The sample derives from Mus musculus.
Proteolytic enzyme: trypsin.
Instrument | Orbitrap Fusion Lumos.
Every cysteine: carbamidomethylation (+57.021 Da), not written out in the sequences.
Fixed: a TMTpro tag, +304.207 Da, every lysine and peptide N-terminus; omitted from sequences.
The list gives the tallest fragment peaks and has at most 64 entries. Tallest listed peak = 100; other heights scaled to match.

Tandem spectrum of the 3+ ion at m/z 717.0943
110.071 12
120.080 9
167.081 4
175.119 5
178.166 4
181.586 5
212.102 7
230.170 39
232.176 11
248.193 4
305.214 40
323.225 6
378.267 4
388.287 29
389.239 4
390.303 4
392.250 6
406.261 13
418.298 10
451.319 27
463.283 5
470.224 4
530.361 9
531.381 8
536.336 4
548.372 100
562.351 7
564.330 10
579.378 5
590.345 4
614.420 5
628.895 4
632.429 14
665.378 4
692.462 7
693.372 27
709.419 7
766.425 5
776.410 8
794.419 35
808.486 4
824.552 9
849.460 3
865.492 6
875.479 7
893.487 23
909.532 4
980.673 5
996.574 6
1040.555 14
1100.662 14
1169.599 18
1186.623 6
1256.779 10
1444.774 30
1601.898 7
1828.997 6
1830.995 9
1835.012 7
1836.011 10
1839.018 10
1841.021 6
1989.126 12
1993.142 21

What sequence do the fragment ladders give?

Neutral precursor mass: 2148.261 Da, from m/z 717.0943 at charge 3+.

y series (read from the C-terminus; start 19.018, water plus a proton):
y1 451.319: +432.301 = K(+304.21)
y2 548.372: +97.053 = P
y3 980.673: +432.301 = K(+304.21)
y5 1256.779: +276.106 = a gap that could be E + F
The gap from the last y ion to the whole peptide (MH+) is 892.49, which corresponds to an unresolved gap

Beginning at a proton (1.007), read the b ions from the N-terminus:
b1 406.261: +405.254 = T with the terminal +304.21
b2 463.283: +57.022 = G
b3 564.330: +101.047 = T
b4 693.372: +129.042 = E
b5 794.419: +101.047 = T
b6 893.487: +99.068 = V
b7 1040.555: +147.068 = F
b8 1169.599: +129.044 = E
b9 1601.898: +432.299 = K(+304.21)
Mass difference, last b ion to MH+ minus H2O: 529.36 = a gap that could be K(+304.21) + P

The peptide assignment is TGTETVFEKPK, for which the calculated mass is 2148.261 Da.

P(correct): 99%
Explained peaks:
548.372 y2
305.214 cleaved tag
794.419 b5
451.319 y1
693.372 b4
893.487 b6
1169.599 b8
1040.555 b7
406.261 b1
564.330 b3
1256.779 y5
530.361 y2-H2O
120.080 immonium F
776.410 b5-H2O
875.479 b6-H2O
562.351 int EK
1601.898 b9
709.419 int FEK
865.492 a6
463.283 b2
980.673 y3
766.425 a5
808.486 int VFEK
665.378 a4
536.336 a3
628.895 y5^2
378.267 a1